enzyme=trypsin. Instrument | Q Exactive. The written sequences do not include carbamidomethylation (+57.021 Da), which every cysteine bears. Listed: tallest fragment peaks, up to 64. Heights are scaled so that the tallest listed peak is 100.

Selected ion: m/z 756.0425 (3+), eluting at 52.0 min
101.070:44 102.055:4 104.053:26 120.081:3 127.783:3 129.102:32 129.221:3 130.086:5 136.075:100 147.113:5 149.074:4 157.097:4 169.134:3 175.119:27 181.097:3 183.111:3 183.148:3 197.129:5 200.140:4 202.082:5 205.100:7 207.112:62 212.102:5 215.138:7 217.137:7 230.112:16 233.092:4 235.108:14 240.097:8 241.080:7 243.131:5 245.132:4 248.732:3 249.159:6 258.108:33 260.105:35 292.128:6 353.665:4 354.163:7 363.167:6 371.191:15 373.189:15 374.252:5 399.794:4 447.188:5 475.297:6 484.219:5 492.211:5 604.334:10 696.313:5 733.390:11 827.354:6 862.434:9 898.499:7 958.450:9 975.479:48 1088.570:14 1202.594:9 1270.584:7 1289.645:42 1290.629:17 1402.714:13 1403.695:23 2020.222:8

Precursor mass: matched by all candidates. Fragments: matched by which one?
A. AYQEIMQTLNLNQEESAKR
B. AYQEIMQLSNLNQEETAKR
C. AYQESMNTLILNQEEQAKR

AYQEIMQLSNLNQEETAKR, candidate B. Count of matched b and y ions: 6 for A, 13 for B and 5 for C.

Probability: 0.99
Ion assignments: 101.07 [imm Q], 102.06 [imm E], 104.05 [imm M], 136.08 [imm Y], 175.12 [y1], 200.14 [internal AK], 202.08 [internal SN], 207.11 [a2], 217.14 [internal IM-28], 230.11 [internal QE-28], 235.11 [b2], 240.10 [internal QE-18], 245.13 [internal IM], 258.11 [internal QE], 260.11 [internal MQ], 292.13 [internal YQ], 363.17 [b3], 371.19 [internal QEI], 373.19 [internal IMQ], 374.25 [y3], 475.30 [y4], 492.21 [b4], 604.33 [y5], 733.39 [y6], 958.45 [y8-17], 975.48 [y8], 1088.57 [y9], 1202.59 [y10], 1289.65 [y11], 1402.71 [y12]